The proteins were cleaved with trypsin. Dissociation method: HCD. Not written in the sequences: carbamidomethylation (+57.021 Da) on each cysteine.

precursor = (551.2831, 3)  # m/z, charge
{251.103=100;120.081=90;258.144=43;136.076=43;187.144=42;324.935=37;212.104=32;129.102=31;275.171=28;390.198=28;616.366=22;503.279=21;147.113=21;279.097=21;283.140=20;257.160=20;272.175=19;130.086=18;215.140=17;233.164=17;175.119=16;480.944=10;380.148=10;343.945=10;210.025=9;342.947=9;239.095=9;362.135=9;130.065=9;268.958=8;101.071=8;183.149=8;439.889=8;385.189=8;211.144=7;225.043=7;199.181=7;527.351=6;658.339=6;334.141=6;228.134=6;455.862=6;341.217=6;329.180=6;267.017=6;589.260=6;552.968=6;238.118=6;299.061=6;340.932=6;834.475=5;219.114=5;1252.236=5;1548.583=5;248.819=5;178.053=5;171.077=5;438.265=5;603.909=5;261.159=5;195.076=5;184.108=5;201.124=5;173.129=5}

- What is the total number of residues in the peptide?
  The peptide is 14 residues long.

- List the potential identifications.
  1. DYTINPNAFLLDQK, very high, 99%

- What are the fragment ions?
  y1+ 147.113 | y2+ 275.171 | y3+ 390.198 | y4+ 503.279 | y5+ 616.366 | y7+ 834.475 | b2+ 279.097 | b3+ 380.148 | y1-H2O+ 129.102 | y1-NH3+ 130.086 | y2-H2O+ 257.160 | y2-NH3+ 258.144 | b3-H2O+ 362.135 | b5-H2O+ 589.260 | a2+ 251.103 | NP-CO internal 184.108 | TI-CO internal 187.144 | NP internal 212.104 | TI internal 215.140 | AF internal 219.114 | IN internal 228.134 | FL-CO internal 233.164 | FL internal 261.159 | PNA internal 283.140 | TIN internal 329.180 | Imm-Q 101.071 | Imm-F 120.081 | Imm-Y 136.076

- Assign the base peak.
  Ion a2+ is the peak at m/z 251.103: the first 2 residues (DY), charge 1+, minus CO.

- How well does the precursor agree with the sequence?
  The theoretical m/z is 551.2824, which gives an error of +1.3 ppm.

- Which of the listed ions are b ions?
  b2 and b3.

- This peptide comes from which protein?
  Calicin (CCIN, Q13939), residues 543 to 556.